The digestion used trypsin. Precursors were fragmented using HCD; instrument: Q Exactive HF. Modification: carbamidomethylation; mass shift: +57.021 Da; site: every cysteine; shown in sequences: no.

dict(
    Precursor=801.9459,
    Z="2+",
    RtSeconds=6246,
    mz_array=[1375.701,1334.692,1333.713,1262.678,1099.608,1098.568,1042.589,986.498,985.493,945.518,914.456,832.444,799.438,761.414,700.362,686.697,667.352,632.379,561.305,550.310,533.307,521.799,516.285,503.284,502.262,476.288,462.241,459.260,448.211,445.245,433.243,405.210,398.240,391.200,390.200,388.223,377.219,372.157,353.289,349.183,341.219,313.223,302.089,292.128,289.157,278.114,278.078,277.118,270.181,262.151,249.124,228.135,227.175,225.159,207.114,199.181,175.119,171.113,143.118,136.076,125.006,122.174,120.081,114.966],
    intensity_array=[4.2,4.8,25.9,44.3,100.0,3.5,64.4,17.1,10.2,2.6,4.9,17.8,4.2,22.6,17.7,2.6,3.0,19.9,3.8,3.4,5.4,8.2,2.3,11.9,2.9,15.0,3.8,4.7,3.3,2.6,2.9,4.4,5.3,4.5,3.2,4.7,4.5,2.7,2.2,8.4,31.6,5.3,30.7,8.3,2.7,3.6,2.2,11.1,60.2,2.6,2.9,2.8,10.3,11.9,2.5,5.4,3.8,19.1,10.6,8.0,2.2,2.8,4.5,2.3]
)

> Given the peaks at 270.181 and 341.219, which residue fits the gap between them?
A residue mass of 71.037, that of alanine (A), matches the observed gap of 71.038.

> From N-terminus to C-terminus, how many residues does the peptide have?
The peptide has 16 residues.

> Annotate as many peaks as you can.
136.076	imm. Y
143.118	a(2)
171.113	b(2)
175.119	y(1)
262.151	y(2)
270.181	b(3)
292.128	int(AYG)
313.223	a(4)
341.219	b(4)
349.183	y(3)
391.200	int(VAYG)
445.245	y(4)-NH3
521.799	y(10)++
533.307	a(6)
550.310	y(11)++
561.305	b(6)
632.379	y(6)
667.352	y(13)++
761.414	y(7)
832.444	y(8)
1042.589	y(10)
1099.608	y(11)
1262.678	y(12)
1333.713	y(13)

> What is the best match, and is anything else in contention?
* GLVAYGPLAEGLLSSR 99%
Further peaks fit a co-eluting peptide: ILFEIADVPEEVAR, 2+, precursor 800.93. Ions: b(2) 227.175, b(4) 503.284, y(6) 700.362, y(8) 914.456, y(9) 985.493